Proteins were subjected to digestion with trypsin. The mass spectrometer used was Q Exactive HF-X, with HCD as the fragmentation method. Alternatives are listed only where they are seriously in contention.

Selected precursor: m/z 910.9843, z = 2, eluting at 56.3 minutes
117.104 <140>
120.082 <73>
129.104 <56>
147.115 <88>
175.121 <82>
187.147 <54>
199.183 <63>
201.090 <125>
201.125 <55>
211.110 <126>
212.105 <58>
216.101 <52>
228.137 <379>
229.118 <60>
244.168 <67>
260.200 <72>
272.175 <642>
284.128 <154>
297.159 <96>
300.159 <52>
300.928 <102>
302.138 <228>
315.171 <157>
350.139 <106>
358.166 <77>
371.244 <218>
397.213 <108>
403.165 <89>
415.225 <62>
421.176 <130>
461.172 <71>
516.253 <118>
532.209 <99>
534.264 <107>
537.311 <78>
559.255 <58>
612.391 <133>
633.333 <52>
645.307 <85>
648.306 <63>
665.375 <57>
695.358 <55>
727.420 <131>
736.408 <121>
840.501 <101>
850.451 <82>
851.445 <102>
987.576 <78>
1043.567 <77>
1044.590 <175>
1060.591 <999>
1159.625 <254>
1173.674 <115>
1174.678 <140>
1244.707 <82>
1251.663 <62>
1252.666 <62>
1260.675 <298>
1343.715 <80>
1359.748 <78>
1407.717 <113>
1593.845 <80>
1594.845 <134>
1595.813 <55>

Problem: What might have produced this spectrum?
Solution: VQSFDALPINAQNYLK (probable, 90%)

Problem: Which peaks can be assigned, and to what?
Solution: 1060.59: y9+, 228.14: b2+, 315.17: b3+, 1174.68: y10+ 13C, 1594.85: y14+ 13C, 421.18: int. SFDA, 211.11: b2-NH3+, 736.41: y6+, 1173.67: y10+, 397.21: int. DALP, 350.14: int. SFD, 297.16: b3-H2O+, 147.12: y1+, 1244.71: y11+, 850.45: y7+, 1593.85: y14+, 1359.75: y12+, 537.31: y4+, 1043.57: y9-NH3+, 120.08: Imm-F, 260.20: y2+, 648.31: b6+, 559.26: b5-H2O+, 665.38: y5+, 129.10: y1-H2O+, 300.16: int. DAL

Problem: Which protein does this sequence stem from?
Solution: Adenylosuccinate synthetase (purA, A0AB35FY67, Leuconostoc gelidum), residues 382 to 397 (other genes whose proteins hold it: 1).

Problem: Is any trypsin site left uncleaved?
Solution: No site was missed.

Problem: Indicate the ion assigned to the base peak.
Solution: m/z 1060.591 represents y9+, namely the last 9 residues (PINAQNYLK), charge 1+.